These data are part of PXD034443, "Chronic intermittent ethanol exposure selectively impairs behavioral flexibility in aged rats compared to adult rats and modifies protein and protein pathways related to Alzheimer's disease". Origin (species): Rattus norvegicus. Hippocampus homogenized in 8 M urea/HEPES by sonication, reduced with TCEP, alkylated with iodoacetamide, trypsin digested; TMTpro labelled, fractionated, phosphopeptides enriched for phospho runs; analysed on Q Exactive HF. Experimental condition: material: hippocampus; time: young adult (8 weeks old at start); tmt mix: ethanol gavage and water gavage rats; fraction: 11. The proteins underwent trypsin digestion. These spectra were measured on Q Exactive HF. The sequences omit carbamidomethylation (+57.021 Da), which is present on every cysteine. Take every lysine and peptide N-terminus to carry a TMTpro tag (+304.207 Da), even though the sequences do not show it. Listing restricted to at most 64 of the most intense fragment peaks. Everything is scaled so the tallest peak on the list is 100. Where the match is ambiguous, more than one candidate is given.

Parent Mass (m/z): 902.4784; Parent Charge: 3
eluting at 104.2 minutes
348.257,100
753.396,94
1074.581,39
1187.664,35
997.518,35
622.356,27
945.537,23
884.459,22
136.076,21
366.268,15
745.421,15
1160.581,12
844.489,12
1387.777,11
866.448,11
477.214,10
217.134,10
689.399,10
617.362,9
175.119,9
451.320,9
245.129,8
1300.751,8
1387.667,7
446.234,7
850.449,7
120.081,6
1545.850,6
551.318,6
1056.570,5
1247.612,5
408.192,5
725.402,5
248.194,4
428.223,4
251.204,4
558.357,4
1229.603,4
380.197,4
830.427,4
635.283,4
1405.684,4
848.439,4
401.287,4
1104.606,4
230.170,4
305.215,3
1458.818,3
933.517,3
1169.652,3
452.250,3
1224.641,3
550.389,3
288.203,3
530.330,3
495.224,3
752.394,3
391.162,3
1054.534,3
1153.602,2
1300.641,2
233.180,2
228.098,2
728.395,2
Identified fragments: y1 +R = 175.119, y2 +I = 288.203, y3 +I = 401.287, y4 +E = 530.330, y5 +S = 617.362, y6 +Q = 745.421, y7 +V = 844.489, y8 +T = 945.537, y9 +E = 1074.581, y10 +I = 1187.664, y11 +L = 1300.751, y12 +S = 1387.777, y13 +A = 1458.818, y14 +S = 1545.850, b1 +M[Oxidation] = 452.250, b2 +V = 551.318, b3 +A = 622.356, b4 +M = 753.396, b5 +P = 850.449, b6 +F = 997.518, b7 +Y = 1160.581, b8 +S = 1247.612, b10 +AS = 1405.684, y6-NH3 = 728.395, y9-H2O = 1056.570, y10-H2O = 1169.652, b3-CH4SO = 558.357, b4-CH4SO = 689.399, b6-CH4SO = 933.517, b8-H2O = 1229.603, b9-H2O = 1300.641, b10-H2O = 1387.667, a4 = 725.402, internal-PF-CO = 217.134, internal-PF = 245.129, internal-PFY = 408.192, internal-PFYS = 495.224, imm. F = 120.081, imm. Y = 136.076, whole tag = 305.215
First choice: M[Oxidation]VAMPFYSASLIETVQSEIIR
Probability correct: 99%
Mods: oxidation on M1
Molecular formula: C115[13C]7H198N26[15N]2O36S2
Monoisotopic mass: 2704.4141 Da
Precursor error: -0.3 ppm
Intensity explained: 67%
Taxon: Rattus norvegicus
Observed mass: 2704.413 Da
Termini: one end was not made by the enzyme